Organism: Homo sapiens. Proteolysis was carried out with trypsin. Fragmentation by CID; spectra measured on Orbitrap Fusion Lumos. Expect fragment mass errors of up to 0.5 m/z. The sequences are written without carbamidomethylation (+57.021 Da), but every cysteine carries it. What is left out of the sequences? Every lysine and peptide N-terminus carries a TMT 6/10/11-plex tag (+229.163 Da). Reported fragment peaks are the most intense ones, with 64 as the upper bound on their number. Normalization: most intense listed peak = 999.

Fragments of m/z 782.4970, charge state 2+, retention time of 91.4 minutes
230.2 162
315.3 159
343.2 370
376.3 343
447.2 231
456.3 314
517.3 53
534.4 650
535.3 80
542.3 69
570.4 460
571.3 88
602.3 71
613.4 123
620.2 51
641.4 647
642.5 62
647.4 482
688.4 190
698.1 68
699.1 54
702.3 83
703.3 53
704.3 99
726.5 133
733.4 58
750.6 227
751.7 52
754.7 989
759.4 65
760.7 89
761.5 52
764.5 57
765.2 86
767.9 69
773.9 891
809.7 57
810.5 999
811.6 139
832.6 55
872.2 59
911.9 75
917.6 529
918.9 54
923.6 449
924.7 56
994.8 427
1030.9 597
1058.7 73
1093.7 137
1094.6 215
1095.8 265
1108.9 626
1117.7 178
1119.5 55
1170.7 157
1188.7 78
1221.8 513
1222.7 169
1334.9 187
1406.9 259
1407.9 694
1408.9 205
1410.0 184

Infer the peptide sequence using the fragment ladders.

Precursor m/z = 782.4970, charge = 2+, neutral mass = 1562.979 Da.

y ions in order from the C-terminus, measured from water plus a proton (19.018):
y1 376.3: +357.3 = K(+229.16)
y2 447.2: +70.9 = A
y3 534.4: +87.2 = S
y4 647.4: +113.0 = L/I
y5 810.5: +163.1 = Y
y6 923.6: +113.1 = L/I
y7 994.8: +71.2 = A
y9 1221.8: +227.0 = a gap that may be A + R, or L/I + N, or Q + V (this step gives no order)
How far from the last y ion to MH+? 342.2 = L/I with the terminal +229.16

Stepping through the b ions from the N-terminus, beginning from a proton (1.007):
b1 343.2: +342.2 = L/I with the terminal +229.16
b2 456.3: +113.1 = L/I
b3 570.4: +114.1 = N
b4 641.4: +71.0 = A
b6 917.6: +276.2 = a gap that may be E + F, or E + M(+15.99), or L/I + Y (this step gives no order)
b8 1117.7: +200.1 = a gap that may be A + E, or L/I + S, or T + V (this step gives no order)
b9 1188.7: +71.0 = A
Step from the last b ion to MH+ less water: 357.3 = K(+229.16)

matched_peptide = LLNAIYLSAK; calculated_mass = 1562.980 Da. The masses do not tell L from I, so that choice is not read from the ladders.

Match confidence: 99%
Interpreted peaks:
- a1, 315.3
- b1, 343.2
- y1, 376.3
- y2, 447.2
- b2, 456.3
- y3-NH3, 517.3
- y3, 534.4
- y3 M+1, 535.3
- a3, 542.3
- b3, 570.4
- b3 M+1, 571.3
- y9-H2O++, 602.3
- a4, 613.4
- b4, 641.4
- b4 M+1, 642.5
- y4, 647.4
- a5, 726.5
- precursor-H2O++, 773.9
- y5, 810.5
- y5 M+1, 811.6
- b6, 917.6
- y6, 923.6
- y6 M+1, 924.7
- y7, 994.8
- b8, 1117.7
- b9-H2O, 1170.7
- b9, 1188.7
- y9, 1221.8
- y9 M+1, 1222.7